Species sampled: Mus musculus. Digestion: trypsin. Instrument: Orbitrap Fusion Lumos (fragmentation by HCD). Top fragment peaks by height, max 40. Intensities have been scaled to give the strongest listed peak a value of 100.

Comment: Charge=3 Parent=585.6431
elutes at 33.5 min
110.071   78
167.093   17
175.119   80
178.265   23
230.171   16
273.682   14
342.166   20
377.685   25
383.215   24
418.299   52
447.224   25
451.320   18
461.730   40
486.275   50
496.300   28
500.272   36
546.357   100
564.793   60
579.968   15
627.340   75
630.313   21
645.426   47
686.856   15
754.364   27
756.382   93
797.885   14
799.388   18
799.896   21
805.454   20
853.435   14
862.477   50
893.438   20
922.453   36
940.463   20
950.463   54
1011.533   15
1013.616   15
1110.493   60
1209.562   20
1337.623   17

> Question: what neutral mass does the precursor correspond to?
That works out to 1753.907 Da: (m/z − 1.00728) × 3.

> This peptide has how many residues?
It has 12 residues.

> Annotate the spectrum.
546.357 b2, 756.382 y6, 175.119 y1, 110.071 immonium H, 627.340 y5, 1110.493 y9, 564.793 b7 2+, 950.463 y8, 418.299 b1, 862.477 b5, 645.426 b3, 500.272 b6 2+, 496.300 y4, 447.224 y7 2+, 383.215 y3, 630.313 b8 2+, 805.454 b4, 1209.562 y10, 893.438 y7, 1337.623 y11, 579.968 parent-NH3 3+, 686.856 b9 2+

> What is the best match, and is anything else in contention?
1) (tmtpro)-LQVC(cam)GHEMLAHR, firm, 99%

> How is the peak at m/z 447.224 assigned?
The ion observed at m/z 447.224 is y7 2+. It represents the last 7 residues (HEMLAHR), charge 2+.

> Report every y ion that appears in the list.
y1, y3, y4, y5, y6, y7, y8, y9, y10 and y11.